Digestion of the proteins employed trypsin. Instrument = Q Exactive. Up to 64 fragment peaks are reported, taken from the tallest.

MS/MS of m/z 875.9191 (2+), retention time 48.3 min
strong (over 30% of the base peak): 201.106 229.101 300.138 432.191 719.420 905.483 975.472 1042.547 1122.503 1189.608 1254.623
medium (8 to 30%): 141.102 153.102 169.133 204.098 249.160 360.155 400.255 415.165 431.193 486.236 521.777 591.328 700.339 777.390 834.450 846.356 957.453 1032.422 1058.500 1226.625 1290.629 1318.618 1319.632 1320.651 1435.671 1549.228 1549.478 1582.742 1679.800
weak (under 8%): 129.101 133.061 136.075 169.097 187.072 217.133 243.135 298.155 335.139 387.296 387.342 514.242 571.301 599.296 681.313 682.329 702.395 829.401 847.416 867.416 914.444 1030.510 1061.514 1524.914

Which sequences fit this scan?
- APFDMFHADYRPGVK [secure]

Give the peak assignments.
400.26 -> y4 | 719.42 -> y6 | 834.45 -> y7 | 905.48 -> y8 | 1042.55 -> y9 | 521.78 -> y9++ | 1189.61 -> y10 | 1320.65 -> y11 | 1435.67 -> y12 | 1582.74 -> y13 | 1679.80 -> y14 | 169.10 -> b2 | 431.19 -> b4 | 846.36 -> b7 | 1032.42 -> b9 | 129.10 -> y1-H2O | 702.40 -> y6-NH3 | 298.16 -> b3-H2O | 141.10 -> a2 | 867.42 -> precursor-NH3++ | 187.07 -> int. AD | 360.16 -> int. PFD | 136.08 -> immonium Y

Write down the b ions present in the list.
b2, b4, b7 and b9.

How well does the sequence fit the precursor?
The error is -3.5 ppm relative to the theoretical m/z of 875.9221.

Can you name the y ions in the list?
y4, y6, y7, y8, y9, y10, y11, y12, y13 and y14.

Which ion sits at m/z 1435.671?
The peak at m/z 1435.671 is y12: the last 12 residues (DMFHADYRPGVK), charge 1+.